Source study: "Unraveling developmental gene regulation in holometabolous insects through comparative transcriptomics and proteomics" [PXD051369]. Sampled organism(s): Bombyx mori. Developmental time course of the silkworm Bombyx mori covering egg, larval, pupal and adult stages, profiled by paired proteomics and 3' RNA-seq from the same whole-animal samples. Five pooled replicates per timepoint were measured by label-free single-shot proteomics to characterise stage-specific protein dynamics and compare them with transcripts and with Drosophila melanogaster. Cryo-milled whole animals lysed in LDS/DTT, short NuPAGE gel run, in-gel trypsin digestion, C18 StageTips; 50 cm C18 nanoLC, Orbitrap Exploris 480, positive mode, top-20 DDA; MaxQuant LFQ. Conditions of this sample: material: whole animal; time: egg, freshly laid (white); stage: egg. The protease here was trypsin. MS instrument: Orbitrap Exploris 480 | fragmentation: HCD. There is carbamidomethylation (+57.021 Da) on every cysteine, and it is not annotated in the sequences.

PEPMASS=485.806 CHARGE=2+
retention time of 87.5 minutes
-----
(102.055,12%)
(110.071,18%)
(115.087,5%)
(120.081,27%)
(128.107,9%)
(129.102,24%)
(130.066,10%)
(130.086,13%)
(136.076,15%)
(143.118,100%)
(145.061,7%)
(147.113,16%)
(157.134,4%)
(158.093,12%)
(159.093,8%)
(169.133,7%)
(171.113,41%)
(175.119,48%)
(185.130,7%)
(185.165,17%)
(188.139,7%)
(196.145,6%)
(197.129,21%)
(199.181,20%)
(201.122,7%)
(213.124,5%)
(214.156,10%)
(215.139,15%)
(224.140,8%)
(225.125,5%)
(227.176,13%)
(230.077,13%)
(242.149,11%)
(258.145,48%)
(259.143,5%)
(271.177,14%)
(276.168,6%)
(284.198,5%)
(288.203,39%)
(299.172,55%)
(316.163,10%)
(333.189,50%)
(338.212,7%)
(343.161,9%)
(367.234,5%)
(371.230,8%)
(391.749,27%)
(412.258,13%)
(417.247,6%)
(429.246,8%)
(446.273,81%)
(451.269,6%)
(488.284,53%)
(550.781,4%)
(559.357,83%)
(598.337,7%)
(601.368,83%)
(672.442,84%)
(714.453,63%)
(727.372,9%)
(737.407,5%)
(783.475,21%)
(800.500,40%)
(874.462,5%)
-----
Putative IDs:
1. GLQLILGTR (prob. 99%)
PTMs: none | Matched intensity: 54% | Cleavages seen: 7 of 8 | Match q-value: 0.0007 | Order taken from the database: G1-L2
Fragment assignments: 143.118 = a2, 158.093 = y1-17, 171.113 = b2, 175.119 = y1, 199.181 = int. LI-28, 214.156 = int. LQ-28, 227.176 = int. LI, 242.149 = int. LQ, 259.143 = y2-17, 271.177 = a3, 276.168 = y2, 284.198 = int. ILG, 299.172 = b3, 316.163 = y3-17, 333.189 = y3, 391.749 = y7-18^2+, 412.258 = b4, 429.246 = y4-17, 446.273 = y4, 559.357 = y5, 672.442 = y6, 783.475 = y7-17, 800.500 = y7
Probably co-isolated: SGLLIAEIR (2+, m/z 486.30): 145.061 = b2, 258.145 = b3, 288.203 = y2, 371.230 = b4, 417.247 = y3, 488.284 = y4, 601.368 = y5, 714.453 = y6